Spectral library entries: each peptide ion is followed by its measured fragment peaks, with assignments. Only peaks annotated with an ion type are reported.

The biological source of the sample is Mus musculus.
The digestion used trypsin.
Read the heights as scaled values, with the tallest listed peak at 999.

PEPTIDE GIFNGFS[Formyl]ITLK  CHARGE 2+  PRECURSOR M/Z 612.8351
120.081 <999> imm F,
129.102 <81> y1-H2O,
130.086 <47> y1-NH3,
143.118 <639> a2,
147.113 <98> y1,
171.113 <145> b2,
172.072 <18> NG internal,
187.144 <22> IT-CO internal,
197.129 <39> IT-H2O internal,
215.139 <17> IT internal,
234.123 <34> FN-CO internal,
260.197 <60> y2,
262.118 <106> FN internal,
318.181 <34> b3,
319.141 <45> FNG internal,
361.244 <119> y3,
415.199 <13> b4-NH3,
474.327 <29> y4,
518.779 <18> y9-H2O++,
519.270 <15> y9-NH3++,
571.347 <27> y5-H2O,
589.356 <111> y5,
736.424 <67> y6,
793.445 <299> y7,
890.461 <95> y8-NH3,
907.487 <252> y8,
1037.532 <72> y9-NH3,
1054.554 <174> y9
Match confidence: strong